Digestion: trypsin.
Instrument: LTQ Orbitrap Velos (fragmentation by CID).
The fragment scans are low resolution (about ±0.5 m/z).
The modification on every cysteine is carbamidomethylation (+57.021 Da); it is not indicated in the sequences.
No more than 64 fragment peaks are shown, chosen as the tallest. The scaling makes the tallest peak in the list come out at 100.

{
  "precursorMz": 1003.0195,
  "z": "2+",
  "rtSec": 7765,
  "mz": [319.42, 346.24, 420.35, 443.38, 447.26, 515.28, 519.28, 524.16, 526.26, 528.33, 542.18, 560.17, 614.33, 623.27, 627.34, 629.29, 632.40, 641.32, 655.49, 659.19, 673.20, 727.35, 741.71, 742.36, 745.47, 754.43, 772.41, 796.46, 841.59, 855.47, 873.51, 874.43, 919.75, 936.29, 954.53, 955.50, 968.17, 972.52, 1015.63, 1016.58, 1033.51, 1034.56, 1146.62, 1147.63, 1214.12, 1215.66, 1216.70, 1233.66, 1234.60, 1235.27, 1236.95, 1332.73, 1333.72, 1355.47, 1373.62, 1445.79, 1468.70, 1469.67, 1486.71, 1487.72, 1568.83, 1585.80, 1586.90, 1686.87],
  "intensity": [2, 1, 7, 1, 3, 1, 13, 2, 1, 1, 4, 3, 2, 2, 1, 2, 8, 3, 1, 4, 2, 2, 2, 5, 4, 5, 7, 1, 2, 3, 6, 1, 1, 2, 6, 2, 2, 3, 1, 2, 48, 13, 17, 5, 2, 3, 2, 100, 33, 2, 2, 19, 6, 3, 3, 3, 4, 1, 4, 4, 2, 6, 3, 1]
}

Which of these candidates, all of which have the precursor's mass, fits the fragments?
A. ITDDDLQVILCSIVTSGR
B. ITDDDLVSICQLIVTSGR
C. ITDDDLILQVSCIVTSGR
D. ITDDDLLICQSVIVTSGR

Answer: B

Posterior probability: 99%
Peak identities: 420.35 y4 | 519.28 y5 | 632.40 y6 | 745.47 y7 | 873.51 y8 | 1033.51 y9 | 1146.62 y10 | 1233.66 y11 | 1332.73 y12 | 1445.79 y13 | 560.17 b5 | 673.20 b6 | 772.41 b7 | 972.52 b9 | 1373.62 b12 | 1486.71 b13 | 1585.80 b14 | 1686.87 b15 | 727.35 y7-H2O | 855.47 y8-H2O | 1016.58 y9-NH3 | 1215.66 y11-H2O | 542.18 b5-H2O | 754.43 b7-H2O | 954.53 b9-H2O | 1468.70 b13-H2O | 874.43 y8 13C | 955.50 b9-H2O 13C | 1034.56 y9 13C | 1147.63 y10 13C | 1234.60 y11 13C | 1333.72 y12 13C | 1487.72 b13 13C | 1586.90 b14 13C